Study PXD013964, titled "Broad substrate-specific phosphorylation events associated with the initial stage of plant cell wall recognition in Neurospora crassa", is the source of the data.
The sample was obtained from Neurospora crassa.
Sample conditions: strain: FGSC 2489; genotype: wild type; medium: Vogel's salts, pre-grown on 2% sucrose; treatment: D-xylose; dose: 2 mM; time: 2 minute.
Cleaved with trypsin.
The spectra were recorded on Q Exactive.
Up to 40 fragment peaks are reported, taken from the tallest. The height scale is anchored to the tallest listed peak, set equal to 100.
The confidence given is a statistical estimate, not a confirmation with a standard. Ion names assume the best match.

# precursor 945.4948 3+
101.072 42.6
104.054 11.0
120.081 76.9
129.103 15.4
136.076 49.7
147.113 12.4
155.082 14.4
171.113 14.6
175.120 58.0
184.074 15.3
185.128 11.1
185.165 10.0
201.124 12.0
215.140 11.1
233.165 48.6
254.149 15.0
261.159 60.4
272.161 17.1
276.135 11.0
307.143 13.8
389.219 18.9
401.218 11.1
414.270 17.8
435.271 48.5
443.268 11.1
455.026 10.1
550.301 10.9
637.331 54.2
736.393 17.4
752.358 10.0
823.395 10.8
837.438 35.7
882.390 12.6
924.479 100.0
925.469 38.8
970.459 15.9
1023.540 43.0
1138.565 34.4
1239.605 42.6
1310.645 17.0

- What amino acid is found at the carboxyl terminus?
  Arginine, R.

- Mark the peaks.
  y1 (175.120), y3 (435.271), y4 (550.301), y5 (637.331), y6 (736.393), y7 (837.438), y8 (924.479), y9 (1023.540), y10 (1138.565), y11 (1239.605), y12 (1310.645), b2 (261.159), b3 (389.219), b7 (823.395), b8 (970.459), a2 (233.165), int. LG (171.113), int. LA (185.128), int. TV (201.124), int. LT (215.140), int. GLT-H2O (254.149), int. GLT (272.161), int. FQ (276.135), Q immonium (101.072), F immonium (120.081), Y immonium (136.076)

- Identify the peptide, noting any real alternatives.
  IFQYGDVFLGLTGLATDVSTVSDLFR (firm)

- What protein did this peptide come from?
  Proteasome subunit beta (pcb-3, Q7SEN9), residues 43 to 68.